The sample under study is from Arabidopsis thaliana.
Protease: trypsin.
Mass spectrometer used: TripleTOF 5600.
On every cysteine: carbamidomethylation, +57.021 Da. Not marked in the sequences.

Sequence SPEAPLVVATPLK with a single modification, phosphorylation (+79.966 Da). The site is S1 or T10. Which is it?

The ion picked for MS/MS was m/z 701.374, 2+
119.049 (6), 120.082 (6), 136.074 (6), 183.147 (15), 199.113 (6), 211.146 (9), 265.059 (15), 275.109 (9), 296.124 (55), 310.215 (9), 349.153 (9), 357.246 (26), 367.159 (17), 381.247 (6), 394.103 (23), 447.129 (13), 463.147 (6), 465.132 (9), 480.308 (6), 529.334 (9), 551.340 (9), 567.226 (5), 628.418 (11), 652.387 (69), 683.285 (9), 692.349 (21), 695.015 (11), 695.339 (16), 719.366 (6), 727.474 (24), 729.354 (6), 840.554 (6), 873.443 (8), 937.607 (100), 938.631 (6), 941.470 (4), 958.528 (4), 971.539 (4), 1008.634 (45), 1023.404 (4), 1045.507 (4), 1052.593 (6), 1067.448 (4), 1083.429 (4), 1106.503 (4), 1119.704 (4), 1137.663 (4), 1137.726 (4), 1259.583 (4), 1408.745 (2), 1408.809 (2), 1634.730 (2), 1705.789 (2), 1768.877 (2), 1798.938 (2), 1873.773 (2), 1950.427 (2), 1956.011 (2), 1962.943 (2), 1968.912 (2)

S1 carries the modification: S(ph)PEAPLVVATPLK. The observation of y7 at 727.474, y9 at 937.607 and y10 at 1008.634 is consistent with S1 and inconsistent with T10.

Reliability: high, 99%
Matched peaks: 357.25 [y3] | 529.33 [y5] | 727.47 [y7] | 840.55 [y8] | 937.61 [y9] | 1008.63 [y10] | 265.06 [b2] | 394.10 [b3] | 465.13 [b4] | 1045.51 [b10] | 296.12 [b3-H3PO4] | 367.16 [b4-H3PO4] | 447.13 [b4-H2O] | 652.39 [p-H3PO4++] | 183.15 [internal PL-CO] | 211.15 [internal PL] | 381.25 [internal APLV]